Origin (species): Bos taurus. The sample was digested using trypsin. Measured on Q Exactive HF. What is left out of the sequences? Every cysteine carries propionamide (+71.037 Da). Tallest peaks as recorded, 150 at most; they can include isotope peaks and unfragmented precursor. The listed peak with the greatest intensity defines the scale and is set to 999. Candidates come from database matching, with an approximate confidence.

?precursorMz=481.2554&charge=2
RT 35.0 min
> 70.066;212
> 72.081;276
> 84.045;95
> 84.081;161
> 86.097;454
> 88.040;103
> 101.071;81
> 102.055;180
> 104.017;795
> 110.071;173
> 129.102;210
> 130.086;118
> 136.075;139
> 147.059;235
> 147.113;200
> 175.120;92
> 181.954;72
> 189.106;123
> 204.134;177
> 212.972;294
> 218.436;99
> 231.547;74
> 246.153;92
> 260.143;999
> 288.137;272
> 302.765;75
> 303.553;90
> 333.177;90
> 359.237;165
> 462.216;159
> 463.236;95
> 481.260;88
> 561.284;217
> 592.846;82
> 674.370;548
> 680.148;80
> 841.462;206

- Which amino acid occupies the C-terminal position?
  K (lysine).

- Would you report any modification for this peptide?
  None to report.

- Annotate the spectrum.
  [(72.081, "Imm-V"), (84.045, "Imm-E-H2O"), (84.081, "Imm-K-NH3"), (86.097, "Imm-L/I"), (102.055, "Imm-E"), (129.102, "y1-H2O"), (130.086, "y1-NH3"), (147.059, "a1"), (147.113, "y1"), (204.134, "y2"), (260.143, "a2"), (288.137, "b2"), (333.177, "y3"), (462.216, "y4"), (561.284, "y5"), (674.370, "y6")]

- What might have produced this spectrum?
  CIIVEEGK [99%]

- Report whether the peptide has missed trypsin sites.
  No site was missed.

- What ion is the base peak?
  Assignment for m/z 260.143: a2, i.e. the first 2 residues (CI), charge 1+, minus CO.

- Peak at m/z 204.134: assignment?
  The peak at m/z 204.134 belongs to y2, i.e. the last 2 residues (GK), charge 1+.